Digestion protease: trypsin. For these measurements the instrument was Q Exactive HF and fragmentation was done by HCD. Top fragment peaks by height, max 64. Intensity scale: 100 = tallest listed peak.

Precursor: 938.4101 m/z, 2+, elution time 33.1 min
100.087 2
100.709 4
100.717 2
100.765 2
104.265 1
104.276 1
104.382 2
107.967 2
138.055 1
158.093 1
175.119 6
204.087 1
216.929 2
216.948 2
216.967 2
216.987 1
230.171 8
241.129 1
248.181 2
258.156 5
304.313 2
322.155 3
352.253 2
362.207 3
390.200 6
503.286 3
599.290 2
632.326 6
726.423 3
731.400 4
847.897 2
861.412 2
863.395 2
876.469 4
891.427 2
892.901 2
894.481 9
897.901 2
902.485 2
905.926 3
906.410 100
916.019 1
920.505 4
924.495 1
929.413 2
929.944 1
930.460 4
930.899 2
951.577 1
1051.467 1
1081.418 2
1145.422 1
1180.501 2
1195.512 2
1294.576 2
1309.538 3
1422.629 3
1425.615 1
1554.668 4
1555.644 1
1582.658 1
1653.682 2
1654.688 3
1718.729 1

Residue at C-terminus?
Arginine (R)

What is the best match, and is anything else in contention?
* (+229.16)-C(+57.02)IEVC(+57.02)C(+57.02)GSVMEM(+15.99)R	very high, 99%

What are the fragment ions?
158.093 [y1-NH3]; 175.119 [y1]; 230.171 [cleaved tag]; 258.156 [y2-CH4SO]; 322.155 [y2]; 362.207 [a1]; 390.200 [b1]; 503.286 [b2]; 632.326 [b3]; 731.400 [b4]; 891.427 [b5]; 906.410 [precursor-CH4SO++]; 929.413 [precursor-H2O++]; 1051.467 [b6]; 1081.418 [y9-CH4SO]; 1145.422 [y9]; 1195.512 [b8]; 1294.576 [b9]; 1309.538 [y11-CH4SO]; 1425.615 [b10]; 1554.668 [b11]

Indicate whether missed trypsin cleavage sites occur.
No site was missed.

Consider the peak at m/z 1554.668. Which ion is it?
The peak at m/z 1554.668 is the ion b11, which here means the first 11 residues (CIEVCCGSVME), charge 1+.

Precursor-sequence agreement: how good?
m/z (calc) = 938.4083; error = +1.9 ppm.

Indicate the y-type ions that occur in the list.
y1, y2 and y9.